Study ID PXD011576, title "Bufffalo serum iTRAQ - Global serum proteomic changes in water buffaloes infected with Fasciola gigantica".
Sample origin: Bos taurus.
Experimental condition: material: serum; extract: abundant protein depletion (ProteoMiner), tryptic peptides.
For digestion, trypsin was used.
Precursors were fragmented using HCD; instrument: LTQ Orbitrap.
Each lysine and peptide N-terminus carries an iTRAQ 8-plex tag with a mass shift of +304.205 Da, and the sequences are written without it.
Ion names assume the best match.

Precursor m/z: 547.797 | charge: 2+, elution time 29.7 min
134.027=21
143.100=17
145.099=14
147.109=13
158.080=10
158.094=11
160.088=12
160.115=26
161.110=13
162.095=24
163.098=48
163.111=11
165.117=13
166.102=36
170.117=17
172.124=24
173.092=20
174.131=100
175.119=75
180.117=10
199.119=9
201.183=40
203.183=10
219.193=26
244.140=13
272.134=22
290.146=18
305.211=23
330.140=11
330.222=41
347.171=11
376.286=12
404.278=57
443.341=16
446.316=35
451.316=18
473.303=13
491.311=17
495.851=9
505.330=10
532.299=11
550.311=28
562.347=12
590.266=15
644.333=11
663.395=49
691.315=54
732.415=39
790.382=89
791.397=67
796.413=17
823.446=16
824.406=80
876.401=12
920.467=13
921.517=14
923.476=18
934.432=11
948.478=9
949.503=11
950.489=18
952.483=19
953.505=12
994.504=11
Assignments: y1+ (175.119) | y2+ (290.146) | y3+ (347.171) | y5+ (590.266) | y6+ (691.315) | b1+ (404.278) | b2+ (505.330) | b3+ (562.347) | b6+ (920.467) | y1-NH3+ (158.094) | y2-H2O+ (272.134) | y3-NH3+ (330.140) | a1+ (376.286) | cleaved tag (305.211)
What it could be:
- VTGWGN(deam)R | very strong
Molecular formula: C41[13C]7H75N14[15N]O14; Explained intensity: 22%; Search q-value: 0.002; Source protein: Prothrombin (F2, P00735); Protein positions: 504-510; Species: Bos taurus; Neutral mass: 1093.579 Da; Stretches of unproven order: none